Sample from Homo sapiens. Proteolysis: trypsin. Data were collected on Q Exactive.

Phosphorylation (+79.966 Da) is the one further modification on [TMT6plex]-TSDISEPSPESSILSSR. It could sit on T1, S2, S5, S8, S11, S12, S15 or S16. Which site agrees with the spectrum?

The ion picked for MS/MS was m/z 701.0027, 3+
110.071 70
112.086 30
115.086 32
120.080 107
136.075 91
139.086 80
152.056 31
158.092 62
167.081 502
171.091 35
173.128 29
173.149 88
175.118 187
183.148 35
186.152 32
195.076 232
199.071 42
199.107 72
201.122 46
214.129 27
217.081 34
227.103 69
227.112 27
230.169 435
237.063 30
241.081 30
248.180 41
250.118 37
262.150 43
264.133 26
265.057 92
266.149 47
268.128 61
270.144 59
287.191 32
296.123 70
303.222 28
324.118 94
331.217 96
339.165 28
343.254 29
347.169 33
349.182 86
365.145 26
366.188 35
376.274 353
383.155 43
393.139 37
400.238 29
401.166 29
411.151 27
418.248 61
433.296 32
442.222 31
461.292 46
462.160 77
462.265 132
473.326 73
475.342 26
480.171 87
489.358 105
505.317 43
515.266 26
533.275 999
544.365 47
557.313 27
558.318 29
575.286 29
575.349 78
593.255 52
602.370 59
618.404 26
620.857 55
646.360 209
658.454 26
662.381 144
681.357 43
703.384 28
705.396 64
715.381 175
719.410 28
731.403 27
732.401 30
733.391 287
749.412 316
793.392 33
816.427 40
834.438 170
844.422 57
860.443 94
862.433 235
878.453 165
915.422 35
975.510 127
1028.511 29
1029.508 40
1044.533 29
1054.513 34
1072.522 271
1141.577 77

The peptide is [TMT6plex]-TSDISEPS[Phospho]PESSILSSR; the site is S8. When tested against b5 at 733.391 and b6 at 862.433, the placement at S8 holds and the placement at S5 does not. The ions y7 at 749.412, y8 at 878.453 and y9 at 975.510 fit S8 and not S11. The assignment to S8 agrees with y6 at 662.381, y7 at 749.412 and y8 at 878.453, while the assignment to S12 does not.

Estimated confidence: 0.99
Peak assignments: 533.275 [b3] | 230.169 [whole tag] | 749.412 [y7] | 733.391 [b5] | 862.433 [b6] | 646.360 [b4] | 175.118 [y1] | 715.381 [b5-H2O] | 834.438 [a6] | 878.453 [y8] | 662.381 [y6] | 462.265 [y4] | 975.510 [y9] | 331.217 [b1] | 860.443 [y8-H2O] | 265.057 [int. PS[Phospho]] | 349.182 [y3] | 575.349 [y5] | 1141.577 [y11-H3PO4] | 199.107 [int. EP-CO] | 227.103 [int. EP] | 705.396 [a5] | 158.092 [y1-NH3] | 418.248 [b2] | 844.422 [b6-H2O] | 201.122 [int. IS] | 262.150 [y2] | 199.071 [int. SE-H2O] | 217.081 [int. SE] | 793.392 [y15-H3PO4²⁺] | 237.063 [int. PS[Phospho]-CO] | 112.086 [immonium R-NH3] | 1044.533 [y10-H3PO4] | 173.128 [int. IS-CO] | 401.166 [int. PESS] | 1028.511 [b8-H3PO4] | 558.318 [y5-NH3] | 400.238 [b2-H2O] | 303.222 [a1] | 731.403 [y7-H2O] | 515.266 [b3-H2O]